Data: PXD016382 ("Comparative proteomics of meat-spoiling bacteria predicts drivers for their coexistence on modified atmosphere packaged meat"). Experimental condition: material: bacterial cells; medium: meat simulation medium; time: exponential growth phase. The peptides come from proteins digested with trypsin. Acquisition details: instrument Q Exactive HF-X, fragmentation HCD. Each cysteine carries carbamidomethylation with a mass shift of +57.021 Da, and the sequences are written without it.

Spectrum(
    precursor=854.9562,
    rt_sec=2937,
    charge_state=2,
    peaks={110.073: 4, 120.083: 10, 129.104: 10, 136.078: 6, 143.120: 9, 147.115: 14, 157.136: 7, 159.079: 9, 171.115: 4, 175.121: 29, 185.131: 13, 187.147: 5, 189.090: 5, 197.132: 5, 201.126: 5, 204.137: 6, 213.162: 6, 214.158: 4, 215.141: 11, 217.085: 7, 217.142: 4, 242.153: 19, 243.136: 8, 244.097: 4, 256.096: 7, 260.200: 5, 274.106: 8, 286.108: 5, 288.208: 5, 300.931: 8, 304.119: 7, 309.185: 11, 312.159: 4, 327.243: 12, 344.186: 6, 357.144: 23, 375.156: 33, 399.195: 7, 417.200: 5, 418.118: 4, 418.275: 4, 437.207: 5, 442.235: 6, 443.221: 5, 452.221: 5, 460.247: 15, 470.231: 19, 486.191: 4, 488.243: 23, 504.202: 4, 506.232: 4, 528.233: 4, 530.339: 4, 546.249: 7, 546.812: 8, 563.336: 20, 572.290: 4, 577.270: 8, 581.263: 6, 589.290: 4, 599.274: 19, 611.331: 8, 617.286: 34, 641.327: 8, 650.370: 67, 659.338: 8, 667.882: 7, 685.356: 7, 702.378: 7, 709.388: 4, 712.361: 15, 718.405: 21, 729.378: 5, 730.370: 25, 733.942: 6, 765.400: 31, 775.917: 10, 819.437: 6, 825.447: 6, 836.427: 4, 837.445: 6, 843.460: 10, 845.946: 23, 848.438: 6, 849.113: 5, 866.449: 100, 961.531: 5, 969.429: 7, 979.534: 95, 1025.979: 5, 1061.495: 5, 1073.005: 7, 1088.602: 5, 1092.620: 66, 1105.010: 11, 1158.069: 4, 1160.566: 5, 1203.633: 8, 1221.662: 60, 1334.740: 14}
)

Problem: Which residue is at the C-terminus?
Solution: Arginine (R)

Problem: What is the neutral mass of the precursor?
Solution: Result 1707.898 Da; calc: (m/z − 1.00728) × 2.

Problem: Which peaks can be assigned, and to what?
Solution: 175.121 -> y1, 563.336 -> y4, 650.370 -> y5, 765.400 -> y6, 866.449 -> y7, 979.534 -> y8, 1092.620 -> y9, 546.812 -> y9^2, 1221.662 -> y10, 611.331 -> y10^2, 1334.740 -> y11, 667.882 -> y11^2, 718.405 -> y12^2, 775.917 -> y13^2, 819.437 -> y14^2, 159.079 -> b2, 274.106 -> b3, 375.156 -> b4, 488.243 -> b5, 617.286 -> b6, 730.370 -> b7, 843.460 -> b8, 848.438 -> y7-H2O, 961.531 -> y8-H2O, 709.388 -> y12-H2O^2, 256.096 -> b3-H2O, 357.144 -> b4-H2O, 470.231 -> b5-H2O, 599.274 -> b6-H2O, 712.361 -> b7-H2O, 825.447 -> b8-H2O, 460.247 -> a5, 589.290 -> a6, 702.378 -> a7, 845.946 -> precursor-H2O^2, 187.147 -> int. TL-CO, 189.090 -> int. DT-CO, 197.132 -> int. TL-H2O, 215.141 -> int. TL, 217.085 -> int. DT, 243.136 -> int. LE, 286.108 -> int. SDT-H2O, 304.119 -> int. SDT, 344.186 -> int. TLE, 417.200 -> int. SDTL, 136.078 -> Y immonium

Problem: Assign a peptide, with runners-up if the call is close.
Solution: ASDTLELLTDSPYKR, secure, 99%